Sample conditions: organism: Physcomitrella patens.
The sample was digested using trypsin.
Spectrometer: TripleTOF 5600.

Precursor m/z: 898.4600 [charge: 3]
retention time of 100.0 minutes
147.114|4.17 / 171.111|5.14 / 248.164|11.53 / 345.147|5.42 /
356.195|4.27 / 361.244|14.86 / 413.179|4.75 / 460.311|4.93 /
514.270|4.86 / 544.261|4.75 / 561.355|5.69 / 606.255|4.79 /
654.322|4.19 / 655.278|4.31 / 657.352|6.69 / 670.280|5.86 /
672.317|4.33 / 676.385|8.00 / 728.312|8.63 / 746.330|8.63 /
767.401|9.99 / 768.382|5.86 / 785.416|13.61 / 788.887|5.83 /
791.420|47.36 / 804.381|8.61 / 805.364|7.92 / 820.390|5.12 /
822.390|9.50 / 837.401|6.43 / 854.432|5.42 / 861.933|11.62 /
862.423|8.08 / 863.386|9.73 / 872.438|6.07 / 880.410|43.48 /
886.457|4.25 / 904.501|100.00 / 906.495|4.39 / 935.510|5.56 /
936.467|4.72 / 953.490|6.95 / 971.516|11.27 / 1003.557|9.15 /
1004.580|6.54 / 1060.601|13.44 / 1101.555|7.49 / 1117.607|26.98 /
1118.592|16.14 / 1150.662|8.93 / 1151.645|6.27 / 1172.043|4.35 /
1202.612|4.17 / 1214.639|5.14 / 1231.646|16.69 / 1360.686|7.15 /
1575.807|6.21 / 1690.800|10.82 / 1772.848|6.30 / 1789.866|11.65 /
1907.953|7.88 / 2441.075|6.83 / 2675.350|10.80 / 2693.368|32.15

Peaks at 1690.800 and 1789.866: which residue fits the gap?
The observed gap, 99.066, agrees with the residue mass of valine (V), 99.068.

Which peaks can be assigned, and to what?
[(147.114, "y1"), (171.111, "b2"), (248.164, "y2"), (356.195, "b4"), (361.244, "y3"), (460.311, "y4"), (514.270, "b6"), (561.355, "y5"), (654.322, "b8-18"), (676.385, "y6"), (767.401, "b9-18"), (768.382, "b9-17"), (785.416, "b9"), (791.420, "y7"), (854.432, "b10-18"), (861.933, "y16(2+)"), (872.438, "b10"), (904.501, "y8"), (953.490, "b11-18"), (971.516, "b11"), (1003.557, "y9"), (1060.601, "y10"), (1101.555, "b12-17"), (1117.607, "y11"), (1118.592, "b12"), (1202.612, "b13-17"), (1214.639, "y12-17"), (1231.646, "y12"), (1360.686, "y13"), (1575.807, "y15"), (1690.800, "b18"), (1772.848, "b19-17"), (1789.866, "b19"), (2693.368, "parent")]

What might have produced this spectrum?
* GLANGTGTLSVFTNENGGVIDDTVITK (0.99)

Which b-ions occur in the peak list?
b2, b4, b6, b9, b10, b11, b12, b18 and b19.